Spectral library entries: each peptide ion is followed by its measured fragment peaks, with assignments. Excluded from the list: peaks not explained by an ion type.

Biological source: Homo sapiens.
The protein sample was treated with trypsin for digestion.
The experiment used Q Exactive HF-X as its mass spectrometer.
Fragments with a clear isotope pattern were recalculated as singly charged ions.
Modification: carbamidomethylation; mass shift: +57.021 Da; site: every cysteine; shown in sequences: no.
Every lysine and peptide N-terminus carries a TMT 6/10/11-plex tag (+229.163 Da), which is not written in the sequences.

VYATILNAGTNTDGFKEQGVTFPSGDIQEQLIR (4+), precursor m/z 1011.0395
[101.07, 3] immonium Q;[120.08, 16] immonium F;[136.08, 4] immonium Y;[157.10, 5] GV internal;
[158.09, 4] y1-NH3;[175.12, 18] y1;[185.09, 5] PS internal;[186.09, 7] NA internal;
[216.10, 7] TN internal;[228.14, 11] LN internal;[230.17, 35] whole tag;[258.11, 2] EQ internal;
[288.20, 6] y2;[301.24, 7] a1;[329.24, 17] b1;[357.14, 14] PSGD internal;
[401.29, 3] y3;[470.23, 3] PSGDI internal;[492.30, 12] b2;[529.35, 10] y4;
[563.34, 18] b3;[598.29, 3] PSGDIQ internal;[636.39, 3] a4;[646.38, 20] b4-H2O;
[658.39, 6] y5;[664.39, 55] b4;[749.48, 6] a5;[759.46, 24] b5-H2O;
[777.47, 67] b5;[786.45, 9] y6;[890.56, 38] b6;[899.53, 24] y7;
[1004.60, 20] b7;[1014.56, 3] y8;[1071.58, 11] y9;[1075.64, 24] b8;
[1115.63, 3] b9-NH3;[1132.66, 4] b9;[1158.61, 18] y10;[1237.65, 3] y11-H2O;
[1255.67, 100] y11;[1402.73, 15] y12;[1503.78, 12] y13;[1659.87, 2] y15;
[2125.17, 4] b16;[2254.22, 4] b17;[2274.23, 3] y18;[2439.30, 5] b19;
[2478.32, 11] y20;[2593.35, 4] y21;[2621.40, 3] b21-H2O;[2639.41, 3] b21;
[2694.40, 3] y22
ID confidence: 0.99

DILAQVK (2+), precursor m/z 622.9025
[101.07, 3] immonium Q;[230.17, 100] whole tag;[345.20, 60] b1;[376.28, 45] y1;
[430.29, 18] a2;[458.28, 29] b2;[475.35, 15] y2;[543.37, 5] a3;
[571.37, 28] b3;[603.41, 10] y3;[642.40, 9] b4;[674.44, 8] y4;
[770.46, 7] b5;[787.53, 3] y5
ID confidence: 0.98

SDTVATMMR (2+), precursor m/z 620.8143
[104.05, 14] immonium M;[112.09, 6] immonium R-NH3;[158.09, 11] y1-NH3;[175.12, 50] y1;
[230.17, 100] whole tag;[289.13, 11] y2-NH3;[289.21, 5] a1;[306.16, 3] y2;
[317.20, 5] b1;[420.17, 3] y3-NH3;[432.23, 16] b2;[505.28, 3] a3;
[515.27, 6] b3-H2O;[533.28, 12] b3;[604.35, 4] a4;[632.35, 15] b4;
[703.38, 13] b5;[786.42, 9] b6-H2O;[804.43, 13] b6;[809.40, 14] y7;
[935.47, 3] b7;[1240.63, 40] precursor
ID confidence: 0.99

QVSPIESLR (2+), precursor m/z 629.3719
[112.09, 6] immonium R-NH3;[158.09, 10] y1-NH3;[175.12, 42] y1;[230.17, 100] whole tag;
[271.18, 4] y2-NH3;[288.20, 4] y2;[358.23, 21] b1;[375.24, 12] y3;
[457.30, 10] b2;[526.32, 6] b3-H2O;[544.33, 17] b3;[714.42, 7] y6;
[754.47, 6] b5;[801.45, 8] y7;[883.51, 7] b6;[900.52, 10] y8;
[970.55, 4] b7;[1257.73, 68] precursor
ID confidence: 0.99

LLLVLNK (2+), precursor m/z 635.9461
[230.17, 100] whole tag;[315.26, 12] a1;[376.28, 20] y1;[428.34, 3] a2;
[456.34, 19] b2;[490.32, 9] y2;[569.42, 18] b3;[603.40, 12] y3;
[668.49, 11] b4;[702.47, 7] y4;[781.58, 4] b5;[815.56, 5] y5;
[928.64, 6] y6;[1270.89, 21] precursor
ID confidence: 0.99

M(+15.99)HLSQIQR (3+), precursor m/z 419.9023
[101.07, 8] immonium Q;[110.07, 100] immonium H;[112.09, 22] immonium R-NH3;[158.09, 35] y1-NH3;
[175.12, 100] y1;[230.17, 62] whole tag;[286.15, 8] y2-NH3;[338.18, 15] HLS internal;
[416.26, 9] y3;[450.27, 34] b2-CH4SO;[466.24, 8] HLSQ internal;[514.27, 16] b2;
[544.32, 8] y4;[631.35, 30] y5
ID confidence: 0.98